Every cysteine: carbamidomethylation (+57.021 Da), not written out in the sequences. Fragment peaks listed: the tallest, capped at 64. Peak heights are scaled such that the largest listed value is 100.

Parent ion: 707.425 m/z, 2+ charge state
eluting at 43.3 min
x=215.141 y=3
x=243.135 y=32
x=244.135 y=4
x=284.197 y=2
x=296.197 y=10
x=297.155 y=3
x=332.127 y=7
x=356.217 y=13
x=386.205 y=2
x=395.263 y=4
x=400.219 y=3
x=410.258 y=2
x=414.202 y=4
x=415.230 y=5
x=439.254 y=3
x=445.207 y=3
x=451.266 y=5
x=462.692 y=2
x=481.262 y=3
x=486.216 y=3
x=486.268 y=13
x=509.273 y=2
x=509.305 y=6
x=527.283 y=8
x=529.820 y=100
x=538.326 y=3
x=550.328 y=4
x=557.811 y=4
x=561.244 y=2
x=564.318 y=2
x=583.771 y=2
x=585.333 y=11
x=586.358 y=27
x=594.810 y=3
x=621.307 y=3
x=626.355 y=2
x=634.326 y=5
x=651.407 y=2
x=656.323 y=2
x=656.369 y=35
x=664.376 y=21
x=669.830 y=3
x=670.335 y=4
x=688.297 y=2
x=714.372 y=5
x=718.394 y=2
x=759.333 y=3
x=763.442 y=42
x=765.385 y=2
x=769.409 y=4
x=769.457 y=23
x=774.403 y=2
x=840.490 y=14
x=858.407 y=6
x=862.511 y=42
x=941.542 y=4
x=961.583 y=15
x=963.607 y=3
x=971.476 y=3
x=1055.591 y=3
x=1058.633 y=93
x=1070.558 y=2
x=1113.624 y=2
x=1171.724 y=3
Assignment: IEIPVVVNVLYR, confident
Elemental formula: C67H112N16O17
Theoretical neutral mass: 1412.8391 Da
Explained intensity: 65%
Observed mass: 1412.835 Da
Order not shown by the fragments: I1-E2, L10-R12
Assignments:
m/z 215.141: a(2)
m/z 243.135: b(2)
m/z 296.197: int(PVV)
m/z 356.217: b(3)
m/z 395.263: int(PVVV)
m/z 439.254: int(EIPV)
m/z 451.266: y(3)
m/z 509.305: int(PVVVN)
m/z 529.820: y(9)++
m/z 550.328: y(4)
m/z 586.358: y(10)++
m/z 651.407: b(6)
m/z 664.376: y(5)
m/z 763.442: y(6)
m/z 862.511: y(7)
m/z 961.583: y(8)
m/z 1058.633: y(9)
m/z 1171.724: y(10)

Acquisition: Sample from Flavobacterium sp. F52. Whole-cell proteomics of Flavobacterium strains grown on xyloglucan versus glucose as sole carbon source to identify the machinery for xyloglucan utilisation. Triplicate cultures were compared by label-free quantification, revealing an induced polysaccharide utilisation locus (XyGUL). Recorded for this sample: strain: DSM2064 (UW101); material: whole cells; medium: minimal A medium with xyloglucan. The peptides result from digestion with trypsin. Instrument: Orbitrap Fusion.